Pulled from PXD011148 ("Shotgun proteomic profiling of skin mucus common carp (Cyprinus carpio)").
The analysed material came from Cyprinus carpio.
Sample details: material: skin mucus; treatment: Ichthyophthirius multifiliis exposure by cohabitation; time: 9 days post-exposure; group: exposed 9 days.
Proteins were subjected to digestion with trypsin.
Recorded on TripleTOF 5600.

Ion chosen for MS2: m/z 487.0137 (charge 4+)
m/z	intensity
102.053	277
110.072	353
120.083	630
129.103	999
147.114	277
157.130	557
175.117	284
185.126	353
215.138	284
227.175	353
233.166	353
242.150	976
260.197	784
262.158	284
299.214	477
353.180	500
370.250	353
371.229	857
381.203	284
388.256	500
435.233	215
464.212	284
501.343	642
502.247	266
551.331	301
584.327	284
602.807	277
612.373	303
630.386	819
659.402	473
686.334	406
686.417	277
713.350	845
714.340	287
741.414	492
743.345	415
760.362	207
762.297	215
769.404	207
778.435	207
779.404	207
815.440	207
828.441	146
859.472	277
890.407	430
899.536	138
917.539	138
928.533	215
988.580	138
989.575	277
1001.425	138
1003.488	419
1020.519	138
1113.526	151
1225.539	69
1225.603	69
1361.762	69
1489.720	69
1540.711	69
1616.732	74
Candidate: ALKDEEKMELQEIQLK
How sure: 65%
Next best: ALKDEEKMEIQEIQLK (confidence 25%)
Precursor neutral mass: 1944.026 Da
Peak identities (top candidate): {"147.114": "y1", "260.197": "y2", "388.256": "y3", "501.343": "y4", "630.386": "y5", "185.126": "b2", "686.334": "b6", "779.404": "b13++", "129.103": "y1-H2O", "371.229": "y3-NH3", "612.373": "y5-H2O", "741.414": "y6-NH3", "714.340": "b12-NH3++"}